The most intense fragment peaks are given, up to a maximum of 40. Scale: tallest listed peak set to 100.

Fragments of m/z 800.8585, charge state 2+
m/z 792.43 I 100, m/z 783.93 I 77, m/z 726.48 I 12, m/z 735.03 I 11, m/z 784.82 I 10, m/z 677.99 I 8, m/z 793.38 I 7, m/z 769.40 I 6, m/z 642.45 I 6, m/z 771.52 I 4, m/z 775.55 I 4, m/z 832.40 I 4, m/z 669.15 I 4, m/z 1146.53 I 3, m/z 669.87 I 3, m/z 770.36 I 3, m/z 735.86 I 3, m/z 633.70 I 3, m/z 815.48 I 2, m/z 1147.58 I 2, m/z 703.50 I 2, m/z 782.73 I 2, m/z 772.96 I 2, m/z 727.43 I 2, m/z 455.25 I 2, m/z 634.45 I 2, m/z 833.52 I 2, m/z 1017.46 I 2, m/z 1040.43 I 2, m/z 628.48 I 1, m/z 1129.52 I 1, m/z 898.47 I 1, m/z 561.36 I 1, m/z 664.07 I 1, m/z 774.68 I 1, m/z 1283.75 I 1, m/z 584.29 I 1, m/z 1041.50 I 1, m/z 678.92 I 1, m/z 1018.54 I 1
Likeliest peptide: QRFEAAEGQEHANN [confident]
Modifications: none | Formula: C65H97N23O25 | Monoisotopic mass: 1599.7026 Da | Precursor mass error: -0.1 ppm | Matched intensity: 18% | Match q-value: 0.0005 | Neutral mass: 1599.702 Da | Stretches of unproven order: Q1-E4, G8-Q9
Matched peaks:
y4: 455.25
b4: 561.36
y5: 584.29
b11^2: 642.45
b12^2: 677.99
b6: 703.50
b13^2: 735.03
y7: 769.40
y7 isotope: 770.36
b7-NH3: 815.48
b7: 832.40
b7 isotope: 833.52
b10: 1146.53
b10 isotope: 1147.58

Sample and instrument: Digestion of the proteins employed trypsin. The fragmentation method was CID, and the measurements were made on LTQ Orbitrap Velos. Fragment m/z values are accurate only to about 0.5.